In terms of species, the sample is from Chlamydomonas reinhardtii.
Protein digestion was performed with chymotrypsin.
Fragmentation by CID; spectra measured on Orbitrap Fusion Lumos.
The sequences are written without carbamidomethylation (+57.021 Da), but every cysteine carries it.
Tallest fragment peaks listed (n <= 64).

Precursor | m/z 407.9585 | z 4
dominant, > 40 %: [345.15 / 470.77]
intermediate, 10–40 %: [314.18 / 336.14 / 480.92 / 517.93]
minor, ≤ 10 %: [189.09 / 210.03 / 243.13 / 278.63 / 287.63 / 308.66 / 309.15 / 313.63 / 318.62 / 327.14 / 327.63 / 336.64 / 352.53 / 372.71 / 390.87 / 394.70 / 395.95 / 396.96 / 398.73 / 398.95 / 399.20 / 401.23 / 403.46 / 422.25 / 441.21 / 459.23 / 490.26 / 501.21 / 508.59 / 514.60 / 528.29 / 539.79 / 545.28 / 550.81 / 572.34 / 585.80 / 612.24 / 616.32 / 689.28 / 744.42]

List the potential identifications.
STRNDDPVKASRPW
Confidence: very high

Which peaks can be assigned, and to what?
470.77 [y8^2]; 345.15 [b6^2]; 336.14 [b6-18^2]; 314.18 [y8^3]; 480.92 [y12^3]; 528.29 [y9^2]; 514.60 [y13^3]; 689.28 [b6]; 287.63 [b5^2]; 308.66 [y5^2]; 501.21 [internal RNDD]; 278.63 [b5-18^2]; 616.32 [y5]; 422.25 [y7^2]; 545.28 [y4]; 372.71 [y6^2]; 585.80 [y10^2]; 189.09 [b2]; 459.23 [b4]; 403.46 [precursor-18^4]; 352.53 [y9^3]; 390.87 [y10^3]; 744.42 [y6]

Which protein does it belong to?
3-oxoacyl-[acyl-carrier-protein] synthase (CHLRE_11g467723v5, A0A2K3D7U3), residues 250 to 263.

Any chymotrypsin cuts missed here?
Missed sites: 0.